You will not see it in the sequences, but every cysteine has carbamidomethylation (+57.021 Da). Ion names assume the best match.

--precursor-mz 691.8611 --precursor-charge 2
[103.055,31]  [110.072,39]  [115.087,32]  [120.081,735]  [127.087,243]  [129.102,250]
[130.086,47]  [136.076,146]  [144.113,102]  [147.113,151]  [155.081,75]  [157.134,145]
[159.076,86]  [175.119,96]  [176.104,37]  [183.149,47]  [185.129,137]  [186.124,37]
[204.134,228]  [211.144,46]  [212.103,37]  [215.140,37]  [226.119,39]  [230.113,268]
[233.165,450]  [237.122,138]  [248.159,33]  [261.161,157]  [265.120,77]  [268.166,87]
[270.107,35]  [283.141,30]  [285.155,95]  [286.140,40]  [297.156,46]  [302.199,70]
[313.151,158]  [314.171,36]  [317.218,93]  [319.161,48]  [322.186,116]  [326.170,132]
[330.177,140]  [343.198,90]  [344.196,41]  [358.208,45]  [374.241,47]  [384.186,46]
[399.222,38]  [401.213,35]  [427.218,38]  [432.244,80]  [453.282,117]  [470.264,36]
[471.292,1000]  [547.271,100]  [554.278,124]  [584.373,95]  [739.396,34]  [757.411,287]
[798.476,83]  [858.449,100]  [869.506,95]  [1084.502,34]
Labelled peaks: 120.081 is immonium F | 129.102 is y_1-H2O | 130.086 is y_1-NH3 | 136.076 is immonium Y | 147.113 is y_1 | 186.124 is y_2-H2O | 204.134 is y_2 | 233.165 is a_2 | 261.161 is b_2 | 286.140 is int LN(deam)G | 319.161 is y_3 | 326.170 is int PLD | 344.196 is b_3-H2O | 427.218 is int TPLD | 432.244 is y_4 | 547.271 is y_5 | 554.278 is int PLDLN(deam) | 739.396 is y_7-H2O | 757.411 is y_7 | 858.449 is y_8
Call: FITYTPLDLN(deam)GK [99%]
Chemical formula: C65H99N13O20 | Precursor error: -3.8 ppm | Matched intensity: 42% | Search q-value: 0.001 | From protein: Large ribosomal subunit protein uL4c (rpl4, A0T0H9) | Precursor neutral mass: 1381.708 Da

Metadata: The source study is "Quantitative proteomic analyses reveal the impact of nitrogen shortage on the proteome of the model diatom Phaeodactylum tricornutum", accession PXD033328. Organism of origin: Phaeodactylum tricornutum. Sample conditions: strain: Pt1 CCMP2561; material: cells; time: 7 days. Digested with trypsin. Fragmentation by HCD; spectra measured on Q Exactive HF.